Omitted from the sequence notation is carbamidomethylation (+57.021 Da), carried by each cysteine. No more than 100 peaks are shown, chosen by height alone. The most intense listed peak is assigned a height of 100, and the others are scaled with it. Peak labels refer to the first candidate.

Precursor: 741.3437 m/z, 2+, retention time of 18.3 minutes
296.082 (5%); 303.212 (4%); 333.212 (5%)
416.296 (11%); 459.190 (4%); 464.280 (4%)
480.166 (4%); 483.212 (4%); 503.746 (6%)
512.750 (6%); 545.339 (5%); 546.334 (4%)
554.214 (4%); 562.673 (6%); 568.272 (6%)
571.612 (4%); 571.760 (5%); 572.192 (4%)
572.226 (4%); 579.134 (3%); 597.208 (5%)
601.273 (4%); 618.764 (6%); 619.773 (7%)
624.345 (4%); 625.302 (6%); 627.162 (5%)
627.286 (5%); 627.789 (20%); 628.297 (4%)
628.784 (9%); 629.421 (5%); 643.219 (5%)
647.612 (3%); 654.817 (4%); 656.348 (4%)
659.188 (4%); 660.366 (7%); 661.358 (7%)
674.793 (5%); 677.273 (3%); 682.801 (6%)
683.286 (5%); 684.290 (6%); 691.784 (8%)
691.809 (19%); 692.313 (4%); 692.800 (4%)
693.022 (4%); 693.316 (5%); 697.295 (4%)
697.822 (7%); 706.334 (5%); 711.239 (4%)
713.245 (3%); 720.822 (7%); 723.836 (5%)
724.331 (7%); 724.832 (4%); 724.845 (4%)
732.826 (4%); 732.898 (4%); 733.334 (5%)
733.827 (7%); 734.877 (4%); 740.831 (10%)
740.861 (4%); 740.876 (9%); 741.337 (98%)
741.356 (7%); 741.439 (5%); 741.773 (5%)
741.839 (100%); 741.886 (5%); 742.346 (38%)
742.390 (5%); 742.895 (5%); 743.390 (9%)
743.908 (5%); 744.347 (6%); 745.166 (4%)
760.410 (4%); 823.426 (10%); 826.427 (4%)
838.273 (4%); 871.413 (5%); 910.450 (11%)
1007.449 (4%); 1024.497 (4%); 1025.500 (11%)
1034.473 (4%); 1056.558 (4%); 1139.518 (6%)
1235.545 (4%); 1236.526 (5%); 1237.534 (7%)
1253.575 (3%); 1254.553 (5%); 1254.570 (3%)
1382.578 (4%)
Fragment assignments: y2 +KR (303.212), y3 +L (416.296), y4 +E (545.339), y5 +D (660.366), y6 +Y (823.426), y7 +S (910.450), y8 +N (1024.497), y8(2+) (512.750), y9 +D (1139.518), y10 +N (1253.575), y10(2+) (627.286), y11(2+) +E (691.809), b5 (572.226), y8-H2O(2+) (503.746), y10-H2O (1235.545), y10-NH3 (1236.526), y11-H2O(2+) (682.801), y11-NH3(2+) (683.286), b5-H2O (554.214), precursor-NH3(2+) (732.826), precursor(2+) (741.337), internal DNSY (480.166), y11(2+) isotope (692.313), y10-NH3 isotope (1237.534), y10 isotope (1254.570)
Shortlist:
1. VENDNSYDELKR	99%
PTMs: none; Elemental formula: C61H96N18O25; Calculated monoisotopic mass: 1480.6794 Da; Precursor mass error: -4.4 ppm; Intensity explained: 32%; Backbone bonds with an ion: 10 of 11; Peptide ends: one end was not made by the enzyme; Order taken from the database: K11-R12

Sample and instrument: Experimental condition: organism: Macaca fascicularis; material: sperm. Enzymatic digestion was performed using trypsin. The experiment used timsTOF Pro as its mass spectrometer.